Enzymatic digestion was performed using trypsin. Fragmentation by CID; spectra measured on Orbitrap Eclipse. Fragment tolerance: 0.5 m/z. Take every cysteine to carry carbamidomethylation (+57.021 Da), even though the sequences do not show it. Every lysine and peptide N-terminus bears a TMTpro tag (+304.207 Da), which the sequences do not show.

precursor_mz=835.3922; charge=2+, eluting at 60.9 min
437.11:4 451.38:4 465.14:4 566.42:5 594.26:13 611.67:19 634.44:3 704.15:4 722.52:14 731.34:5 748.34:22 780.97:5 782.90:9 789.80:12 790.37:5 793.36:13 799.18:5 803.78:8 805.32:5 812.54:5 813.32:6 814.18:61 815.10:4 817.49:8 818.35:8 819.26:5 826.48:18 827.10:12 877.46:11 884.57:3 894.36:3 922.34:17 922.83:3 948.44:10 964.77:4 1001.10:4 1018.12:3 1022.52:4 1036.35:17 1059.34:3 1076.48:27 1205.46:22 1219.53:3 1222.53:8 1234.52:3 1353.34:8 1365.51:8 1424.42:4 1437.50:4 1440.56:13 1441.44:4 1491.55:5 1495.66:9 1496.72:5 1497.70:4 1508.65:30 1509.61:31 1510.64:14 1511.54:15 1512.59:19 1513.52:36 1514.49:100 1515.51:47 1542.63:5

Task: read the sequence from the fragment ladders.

The neutral mass calculated from the precursor m/z 835.3922 and charge 2+ is 1668.770 Da.

Take water plus a proton (19.018) as the start and read the y series from the C-terminus:
y(n) 634.44: +615.42 = a gap, left open
y(n) 748.34: +113.90 = N
y(n) 877.46: +129.12 = E
y(n) 948.44: +70.98 = A
y(n) 1076.48: +128.04 = Q
How far from the last y ion to MH+? 593.30 = maybe C(+57.02) + E, after taking off the terminal +304.21; order not shown

Reading the b ions from the N-terminus, with a proton (1.007) as the start:
b1 465.14: +464.13 = C(+57.02) with the terminal +304.21
b2 594.26: +129.12 = E
b3 722.52: +128.26 = Q
b4 793.36: +70.84 = A
b5 922.34: +128.98 = E
b6 1036.35: +114.01 = N
b7 1222.53: +186.18 = W
b(n) 1495.66: +273.13 = maybe C(+57.02) + L/I, or S + W; order not shown
Spacing between the final b ion and MH+ minus water: 156.11 = R

Together the steps give CEQAENW[273.13 Da]R, with each open stretch written as its mass.

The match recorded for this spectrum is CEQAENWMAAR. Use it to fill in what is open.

Gap 273.13 -> MAA (273.115)
Its calculated mass is 1668.767 Da, and the precursor gives 1668.770.

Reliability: 99%
Annotation:
| m/z | ion |
|---|---|
| 634.44 | y5 |
| 748.34 | y6 |
| 877.46 | y7 |
| 948.44 | y8 |
| 1076.48 | y9 |
| 465.14 | b1 |
| 594.26 | b2 |
| 722.52 | b3 |
| 793.36 | b4 |
| 922.34 | b5 |
| 1036.35 | b6 |
| 1222.53 | b7 |
| 1495.66 | b10 |
| 731.34 | y6-NH3 |
| 566.42 | a2 |
| 1205.46 | y10 or b7-NH3 |
| 826.48 | precursor-H2O 2+ |
| 1496.72 | b10 isotope |